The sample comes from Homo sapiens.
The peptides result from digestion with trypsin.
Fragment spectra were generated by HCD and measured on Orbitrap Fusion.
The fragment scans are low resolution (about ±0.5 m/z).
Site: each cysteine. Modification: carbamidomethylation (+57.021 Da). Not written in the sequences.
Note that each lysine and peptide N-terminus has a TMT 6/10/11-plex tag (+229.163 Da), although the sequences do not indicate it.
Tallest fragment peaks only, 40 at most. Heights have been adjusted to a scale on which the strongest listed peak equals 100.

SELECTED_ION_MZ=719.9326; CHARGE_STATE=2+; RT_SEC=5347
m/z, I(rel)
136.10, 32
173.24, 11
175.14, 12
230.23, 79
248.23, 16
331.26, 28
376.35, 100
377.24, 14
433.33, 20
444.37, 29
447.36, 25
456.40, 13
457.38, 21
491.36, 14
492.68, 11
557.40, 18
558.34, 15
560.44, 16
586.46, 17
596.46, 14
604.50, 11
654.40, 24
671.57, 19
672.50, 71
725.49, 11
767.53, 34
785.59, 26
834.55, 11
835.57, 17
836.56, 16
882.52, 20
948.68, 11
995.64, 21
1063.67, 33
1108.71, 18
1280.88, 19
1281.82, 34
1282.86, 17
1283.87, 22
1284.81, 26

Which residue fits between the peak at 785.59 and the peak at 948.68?
For a gap of 163.09, the match is tyrosine (Y), with residue mass 163.06.

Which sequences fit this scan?
TLLDLYDK, probability 99%

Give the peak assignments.
136.10 imm(Y) | 331.26 b1 | 376.35 y1 | 377.24 y1 M+1 | 444.37 b2 | 491.36 y2 | 557.40 b3 | 654.40 y3 | 672.50 b4 | 767.53 y4 | 785.59 b5 | 882.52 y5 | 948.68 b6 | 995.64 y6 | 1063.67 b7 | 1108.71 y7

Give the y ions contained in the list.
y1, y2, y3, y4, y5, y6 and y7.

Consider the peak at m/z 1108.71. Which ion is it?
The peak at m/z 1108.71 belongs to y7, i.e. the last 7 residues (LLDLYDK), charge 1+.